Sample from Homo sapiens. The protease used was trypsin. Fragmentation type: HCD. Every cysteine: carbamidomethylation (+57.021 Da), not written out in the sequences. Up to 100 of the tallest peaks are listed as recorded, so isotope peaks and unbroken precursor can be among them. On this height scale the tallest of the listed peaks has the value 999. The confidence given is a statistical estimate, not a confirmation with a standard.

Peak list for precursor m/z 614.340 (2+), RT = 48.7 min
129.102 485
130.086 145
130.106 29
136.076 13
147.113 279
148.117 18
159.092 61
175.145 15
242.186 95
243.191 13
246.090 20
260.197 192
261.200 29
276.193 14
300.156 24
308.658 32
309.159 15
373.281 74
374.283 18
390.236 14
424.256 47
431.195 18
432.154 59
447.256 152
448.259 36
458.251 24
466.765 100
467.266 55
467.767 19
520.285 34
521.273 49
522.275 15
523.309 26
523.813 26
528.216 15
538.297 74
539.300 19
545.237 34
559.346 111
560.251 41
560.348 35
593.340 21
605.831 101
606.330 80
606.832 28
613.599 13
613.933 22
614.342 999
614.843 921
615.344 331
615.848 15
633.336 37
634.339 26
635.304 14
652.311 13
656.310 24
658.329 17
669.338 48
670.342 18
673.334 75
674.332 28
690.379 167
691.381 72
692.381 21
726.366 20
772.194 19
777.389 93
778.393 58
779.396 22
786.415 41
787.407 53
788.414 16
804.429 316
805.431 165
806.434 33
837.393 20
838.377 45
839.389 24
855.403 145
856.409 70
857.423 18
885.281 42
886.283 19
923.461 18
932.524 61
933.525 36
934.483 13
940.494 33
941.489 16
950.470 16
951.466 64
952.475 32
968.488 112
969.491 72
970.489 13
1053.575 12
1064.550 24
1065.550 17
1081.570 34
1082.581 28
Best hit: (-17.03)-QALKNMGEILK
Est. probability: 99%
Mods: cyclisation to pyroglutamate on the N-terminus | Molecular formula: C54H94N14O16S | Explained intensity: 86% | Backbone bonds with an ion: 9 of 10 | From protein: 2-iminobutanoate/2-iminopropanoate deaminase (RIDA, P52758) | Location: 57-67 | Protein's organism: Homo sapiens | Order not fixed by the main ion series: Q1-A2
Peak assignments:
m/z 129.102: y1-H2O
m/z 130.086: y1-NH3
m/z 130.106: y1-H2O isotope
m/z 147.113: y1
m/z 148.117: y1 isotope
m/z 242.186: y2-H2O
m/z 243.191: y2-H2O isotope
m/z 246.090: internal NM
m/z 260.197: y2
m/z 261.200: y2 isotope
m/z 300.156: internal GEI
m/z 373.281: y3
m/z 374.283: y3 isotope
m/z 424.256: b4
m/z 431.195: internal MGEI
m/z 432.154: internal NMGE
m/z 458.251: y8-NH3++
m/z 466.765: y8++
m/z 467.266: y8++ isotope
m/z 467.767: y8++ 2nd isotope
m/z 520.285: b5-H2O
m/z 521.273: b5-NH3
m/z 522.275: b5-NH3 isotope
m/z 523.309: y9++
m/z 523.813: y9++ isotope
m/z 538.297: b5
m/z 539.300: b5 isotope
m/z 559.346: y5
m/z 560.348: y5 isotope
m/z 605.831: p-NH3++
m/z 606.330: p-NH3++ isotope
m/z 606.832: p-NH3++ 2nd isotope
m/z 614.342: p++
m/z 614.843: p++ isotope
m/z 615.344: p++ 2nd isotope
m/z 615.848: p++ 3rd isotope
m/z 652.311: b6-NH3
m/z 669.338: b6
m/z 670.342: b6 isotope
m/z 690.379: y6
m/z 691.381: y6 isotope
m/z 692.381: y6 2nd isotope
m/z 726.366: b7
m/z 786.415: y7-H2O
m/z 787.407: y7-NH3
m/z 788.414: y7-NH3 isotope
m/z 804.429: y7
m/z 805.431: y7 isotope
m/z 806.434: y7 2nd isotope
m/z 837.393: b8-H2O
m/z 838.377: b8-NH3
m/z 855.403: b8
m/z 856.409: b8 isotope
m/z 932.524: y8
m/z 933.525: y8 isotope
m/z 940.494: a9
m/z 941.489: a9 isotope
m/z 950.470: b9-H2O
m/z 951.466: b9-NH3
m/z 952.475: b9-NH3 isotope
m/z 968.488: b9
m/z 969.491: b9 isotope
m/z 970.489: b9 2nd isotope
m/z 1053.575: a10
m/z 1064.550: b10-NH3
m/z 1065.550: b10-NH3 isotope
m/z 1081.570: b10
m/z 1082.581: b10 isotope